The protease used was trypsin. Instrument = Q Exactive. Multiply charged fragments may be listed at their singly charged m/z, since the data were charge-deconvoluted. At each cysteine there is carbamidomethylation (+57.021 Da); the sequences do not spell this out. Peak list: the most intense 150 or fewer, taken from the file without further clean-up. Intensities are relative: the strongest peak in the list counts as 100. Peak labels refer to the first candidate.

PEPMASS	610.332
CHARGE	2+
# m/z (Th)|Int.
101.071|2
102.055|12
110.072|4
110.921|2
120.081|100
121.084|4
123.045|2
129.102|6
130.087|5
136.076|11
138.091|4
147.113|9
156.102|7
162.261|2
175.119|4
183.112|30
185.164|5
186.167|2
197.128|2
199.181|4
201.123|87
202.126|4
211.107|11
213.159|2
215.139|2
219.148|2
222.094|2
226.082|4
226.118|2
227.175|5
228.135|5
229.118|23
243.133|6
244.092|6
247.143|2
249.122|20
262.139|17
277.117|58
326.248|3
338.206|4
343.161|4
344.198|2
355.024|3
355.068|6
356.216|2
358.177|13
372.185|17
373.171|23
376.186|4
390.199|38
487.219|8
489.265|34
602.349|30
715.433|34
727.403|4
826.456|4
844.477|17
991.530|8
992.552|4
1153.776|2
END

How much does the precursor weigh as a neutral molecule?
1218.649 Da, calculated as (m/z − 1.00728) × 2.

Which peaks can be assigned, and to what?
101.07 (imm Q), 102.06 (a1), 120.08 (imm F), 121.08 (imm F M+1), 129.10 (y1-18), 130.09 (y1-17), 147.11 (y1), 185.16 (int. LV-28), 199.18 (int. LL-28), 201.12 (a2), 202.13 (a2 M+1), 211.11 (b2-18), 213.16 (int. LV), 215.14 (int. EL-28), 219.15 (int. VF-28), 227.18 (int. LL), 228.14 (int. VQ), 229.12 (b2), 243.13 (int. EL), 244.09 (int. QD), 247.14 (int. VF), 249.12 (int. FE-28), 262.14 (y2), 277.12 (int. FE), 338.21 (int. ELL-18), 343.16 (int. VQD), 356.22 (int. ELL), 358.18 (b3-18), 372.19 (y3-18), 373.17 (y3-17), 376.19 (b3), 390.20 (y3), 487.22 (b4-18), 489.27 (y4), 602.35 (y5), 715.43 (y6), 826.46 (y7-18), 844.48 (y7)

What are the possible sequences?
{"EVFELLVQDK": "firm"}

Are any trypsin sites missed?
None.

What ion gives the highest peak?
The ion imm F accounts for m/z 120.081: the immonium ion of phenylalanine.